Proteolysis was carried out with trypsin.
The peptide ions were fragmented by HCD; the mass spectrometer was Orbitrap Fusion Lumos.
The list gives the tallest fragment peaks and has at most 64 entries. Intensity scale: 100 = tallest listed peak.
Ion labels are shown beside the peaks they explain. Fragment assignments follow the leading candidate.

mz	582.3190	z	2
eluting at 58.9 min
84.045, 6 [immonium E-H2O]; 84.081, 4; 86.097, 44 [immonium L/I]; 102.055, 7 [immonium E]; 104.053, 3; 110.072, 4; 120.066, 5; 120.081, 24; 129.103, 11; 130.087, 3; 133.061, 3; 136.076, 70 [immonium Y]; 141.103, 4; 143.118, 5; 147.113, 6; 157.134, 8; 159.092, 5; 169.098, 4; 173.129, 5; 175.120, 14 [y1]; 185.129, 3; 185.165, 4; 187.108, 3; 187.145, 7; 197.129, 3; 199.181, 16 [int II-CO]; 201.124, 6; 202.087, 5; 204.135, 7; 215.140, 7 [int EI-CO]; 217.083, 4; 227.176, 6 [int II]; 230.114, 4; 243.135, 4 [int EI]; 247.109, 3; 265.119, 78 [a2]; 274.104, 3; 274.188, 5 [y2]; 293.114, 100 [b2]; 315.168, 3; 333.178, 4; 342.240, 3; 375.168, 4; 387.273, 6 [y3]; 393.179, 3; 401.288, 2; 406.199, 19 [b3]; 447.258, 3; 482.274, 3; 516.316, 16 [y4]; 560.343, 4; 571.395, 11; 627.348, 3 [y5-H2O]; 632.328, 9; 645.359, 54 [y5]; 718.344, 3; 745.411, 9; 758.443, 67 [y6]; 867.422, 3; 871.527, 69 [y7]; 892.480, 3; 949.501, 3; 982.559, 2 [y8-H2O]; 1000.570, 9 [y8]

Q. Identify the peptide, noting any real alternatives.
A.
1. YEIIEELVR [0.99]